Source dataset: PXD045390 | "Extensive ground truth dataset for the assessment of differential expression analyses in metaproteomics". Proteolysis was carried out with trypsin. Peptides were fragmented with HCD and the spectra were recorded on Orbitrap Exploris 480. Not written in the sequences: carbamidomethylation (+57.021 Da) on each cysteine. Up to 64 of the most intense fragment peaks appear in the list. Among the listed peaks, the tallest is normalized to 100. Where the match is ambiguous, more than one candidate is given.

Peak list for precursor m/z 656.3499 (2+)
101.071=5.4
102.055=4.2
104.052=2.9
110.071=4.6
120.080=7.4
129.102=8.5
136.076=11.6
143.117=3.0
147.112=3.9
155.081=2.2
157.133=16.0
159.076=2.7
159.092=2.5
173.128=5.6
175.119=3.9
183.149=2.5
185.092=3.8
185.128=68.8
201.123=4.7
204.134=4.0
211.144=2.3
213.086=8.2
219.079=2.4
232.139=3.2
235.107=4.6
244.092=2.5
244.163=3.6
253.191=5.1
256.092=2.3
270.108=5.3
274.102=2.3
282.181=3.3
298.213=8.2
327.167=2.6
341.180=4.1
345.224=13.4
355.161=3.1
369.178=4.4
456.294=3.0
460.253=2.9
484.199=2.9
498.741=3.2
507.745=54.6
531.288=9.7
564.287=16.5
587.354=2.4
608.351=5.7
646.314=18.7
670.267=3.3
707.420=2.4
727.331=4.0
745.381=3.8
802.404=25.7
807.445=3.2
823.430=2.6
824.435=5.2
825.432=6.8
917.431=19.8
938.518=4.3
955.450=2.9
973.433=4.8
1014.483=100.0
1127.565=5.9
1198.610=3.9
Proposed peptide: IALPDGVDADIGR (very high, 99%)
Modifications: none
Chemical formula: C56H94N16O20
Calculated mass: 1310.6830 Da
Matched intensity: 72%
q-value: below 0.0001
Precursor neutral mass: 1310.685 Da
Fragment assignments: 1014.483 y10; 185.128 b2; 507.745 y10++; 802.404 y8; 917.431 y9; 646.314 y6; 564.287 y11++; 157.133 a2; 345.224 y3; 531.288 y5; 298.213 b3; 213.086 internal-PD; 1127.565 y11; 270.108 internal-PDG; 369.178 internal-PDGV; 1198.610 y12; 175.119 y1; 745.381 y7; 185.092 internal-PD-CO; 282.181 internal-ALP; 232.139 y2; 498.741 y10-H2O++; 460.253 y4; 484.199 internal-PDGVD; 183.149 internal-LP-CO; 211.144 internal-LP